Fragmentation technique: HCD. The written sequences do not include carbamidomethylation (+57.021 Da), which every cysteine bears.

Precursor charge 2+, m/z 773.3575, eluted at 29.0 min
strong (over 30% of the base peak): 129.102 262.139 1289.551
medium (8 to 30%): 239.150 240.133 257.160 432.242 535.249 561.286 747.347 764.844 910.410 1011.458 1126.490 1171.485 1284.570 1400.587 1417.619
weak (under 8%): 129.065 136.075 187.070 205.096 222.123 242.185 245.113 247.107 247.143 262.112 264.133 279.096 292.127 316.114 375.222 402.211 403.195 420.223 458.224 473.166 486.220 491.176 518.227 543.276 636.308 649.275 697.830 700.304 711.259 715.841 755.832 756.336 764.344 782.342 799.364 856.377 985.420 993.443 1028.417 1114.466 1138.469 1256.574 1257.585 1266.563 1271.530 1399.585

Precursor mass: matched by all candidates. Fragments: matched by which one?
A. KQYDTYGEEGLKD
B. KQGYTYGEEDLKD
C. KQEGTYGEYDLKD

Option A.

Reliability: very high
Marked peaks:
y2: 262.139
y3: 375.222
y4: 432.242
y5: 561.286
y7: 747.347
y8: 910.410
y9: 1011.458
y10: 1126.490
y11: 1289.551
y12: 1417.619
b2: 257.160
b3: 420.223
b4: 535.249
b6: 799.364
b7: 856.377
b8: 985.420
b9: 1114.466
b10: 1171.485
b11: 1284.570
y2-NH3: 245.113
y5-H2O: 543.276
y9-H2O: 993.443
y11-H2O: 1271.530
y12-H2O: 1399.585
y12-NH3: 1400.587
y12-H2O 2+: 700.304
b2-H2O: 239.150
b2-NH3: 240.133
b3-H2O: 402.211
b3-NH3: 403.195
b4-NH3: 518.227
b6-NH3: 782.342
b11-H2O: 1266.563
b12-H2O 2+: 697.830
a11: 1256.574
precursor-H2O 2+: 764.344
precursor-NH3 2+: 764.844
int GE: 187.070
int LK: 242.185
int QY-CO: 264.133
int YD: 279.096
int QY: 292.127
int GEE: 316.114
Imm-Y: 136.075
a11 isotope: 1257.585